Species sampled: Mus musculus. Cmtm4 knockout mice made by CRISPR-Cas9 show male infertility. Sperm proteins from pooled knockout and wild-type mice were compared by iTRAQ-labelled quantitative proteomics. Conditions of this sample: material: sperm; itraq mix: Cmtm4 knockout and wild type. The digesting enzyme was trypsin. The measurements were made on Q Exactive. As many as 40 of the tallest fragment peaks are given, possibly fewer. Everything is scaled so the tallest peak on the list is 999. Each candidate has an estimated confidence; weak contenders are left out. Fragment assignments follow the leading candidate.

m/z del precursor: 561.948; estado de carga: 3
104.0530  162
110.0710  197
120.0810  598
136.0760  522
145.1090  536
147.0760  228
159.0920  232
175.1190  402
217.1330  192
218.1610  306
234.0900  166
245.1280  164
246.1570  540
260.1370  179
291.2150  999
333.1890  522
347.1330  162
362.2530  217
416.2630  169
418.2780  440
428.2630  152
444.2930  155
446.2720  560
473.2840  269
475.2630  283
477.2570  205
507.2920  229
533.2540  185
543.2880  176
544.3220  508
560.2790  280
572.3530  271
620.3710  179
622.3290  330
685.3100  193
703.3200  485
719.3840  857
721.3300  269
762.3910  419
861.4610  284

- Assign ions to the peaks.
  - y1 +R, 175.12
- y4 +VSN, 475.26
- y5 +F, 622.33
- y6 +P, 719.38
- b3 +(itraq4)-VC(cam)E, 533.25
- b5 +ST, 721.33
- b5-H2O, 703.32
- M immonium, 104.05
- F immonium, 120.08
- intact tag, 145.11

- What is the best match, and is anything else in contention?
  (itraq4)-VC(cam)ESTMLPFVSNR
Estimated probability: 99%

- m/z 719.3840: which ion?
  For m/z 719.3840, the assignment is y6: the last 6 residues (PFVSNR), charge 1+.